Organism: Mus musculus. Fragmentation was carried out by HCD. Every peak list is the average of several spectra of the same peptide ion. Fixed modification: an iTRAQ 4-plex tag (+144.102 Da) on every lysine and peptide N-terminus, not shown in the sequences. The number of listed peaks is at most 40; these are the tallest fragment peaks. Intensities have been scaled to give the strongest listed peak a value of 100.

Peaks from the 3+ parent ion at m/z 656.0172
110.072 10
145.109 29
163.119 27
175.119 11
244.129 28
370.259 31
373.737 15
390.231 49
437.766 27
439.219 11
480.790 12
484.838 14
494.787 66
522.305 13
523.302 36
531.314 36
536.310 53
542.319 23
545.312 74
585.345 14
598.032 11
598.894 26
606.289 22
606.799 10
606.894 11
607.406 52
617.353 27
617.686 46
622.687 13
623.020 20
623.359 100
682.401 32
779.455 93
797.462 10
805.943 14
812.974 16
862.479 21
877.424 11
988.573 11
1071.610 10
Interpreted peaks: 145.11 (tag ion); 244.13 (y2); 370.26 (int PK); 373.74 (b4++); 390.23 (y6-H3PO4++); 437.77 (b5++); 439.22 (y6++); 494.79 (b6++); 536.31 (b7-H2O++); 545.31 (b7++); 585.35 (y4-H3PO4); 623.36 (precursor-H3PO4+++); 682.40 (y5-H3PO4); 779.46 (y6-H3PO4); 805.94 (y12-H3PO4++); 812.97 (b11-H3PO4++); 877.42 (y6); 988.57 (b6); 1071.61 (b7-H2O)
Interpretation: LSKEQNTPPKS(+79.97)PQ
Match confidence: 99%
Modified residues: phosphorylation on S11; Molecular formula: C74[13C]9H141N21[15N]3O28P; Calculated mass: 1965.0298 Da; Explained intensity: 60%; Backbone bonds with an ion: 5 of 12